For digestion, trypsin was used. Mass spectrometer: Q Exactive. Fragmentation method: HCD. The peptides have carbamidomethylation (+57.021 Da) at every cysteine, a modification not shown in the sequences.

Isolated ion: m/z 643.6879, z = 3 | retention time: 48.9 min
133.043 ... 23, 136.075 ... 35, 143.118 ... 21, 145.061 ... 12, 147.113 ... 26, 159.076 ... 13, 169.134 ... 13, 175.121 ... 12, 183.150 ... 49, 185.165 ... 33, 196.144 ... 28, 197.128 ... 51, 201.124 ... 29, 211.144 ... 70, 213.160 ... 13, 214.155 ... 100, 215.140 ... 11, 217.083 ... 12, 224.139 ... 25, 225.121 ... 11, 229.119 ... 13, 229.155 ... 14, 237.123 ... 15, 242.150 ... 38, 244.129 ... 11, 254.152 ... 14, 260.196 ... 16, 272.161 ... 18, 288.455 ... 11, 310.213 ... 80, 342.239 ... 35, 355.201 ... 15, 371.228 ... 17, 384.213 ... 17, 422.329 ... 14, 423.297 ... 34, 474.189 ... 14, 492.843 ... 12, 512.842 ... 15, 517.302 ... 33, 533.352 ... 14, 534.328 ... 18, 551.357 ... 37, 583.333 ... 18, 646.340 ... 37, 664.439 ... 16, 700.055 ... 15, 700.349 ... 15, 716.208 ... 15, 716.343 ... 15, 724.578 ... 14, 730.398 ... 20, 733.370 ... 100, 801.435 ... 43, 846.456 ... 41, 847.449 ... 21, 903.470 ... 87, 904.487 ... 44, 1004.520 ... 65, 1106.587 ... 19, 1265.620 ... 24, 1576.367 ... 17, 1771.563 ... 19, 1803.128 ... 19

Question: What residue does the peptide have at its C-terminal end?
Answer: Lysine, symbol K.

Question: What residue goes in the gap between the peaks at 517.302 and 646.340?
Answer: The gap amounts to 129.038; the matching residue is glutamate (E) at residue mass 129.043.

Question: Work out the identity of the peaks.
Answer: 147.113 y1 | 260.196 y2 | 517.302 y4 | 646.340 y5 | 733.370 y6 | 846.456 y7 | 903.470 y8 | 1004.520 y9 | 1265.620 y11 | 242.150 b2 | 551.357 b5 | 664.439 b6 | 371.228 y3-NH3 | 716.343 y6-NH3 | 224.139 b2-H2O | 225.121 b2-NH3 | 533.352 b5-H2O | 534.328 b5-NH3 | 214.155 a2 | 159.076 internal TG | 183.150 internal IP-CO | 185.165 internal LV-CO | 201.124 internal LS | 211.144 internal IP | 213.160 internal LV | 217.083 internal SE | 254.152 internal TGL-H2O | 272.161 internal TGL | 310.213 internal PLV | 423.297 internal IPLV | 133.043 imm. C(cam)

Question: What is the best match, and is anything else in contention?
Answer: QIPLVLCTTGLSEEQLK
ID confidence: near certain, 99%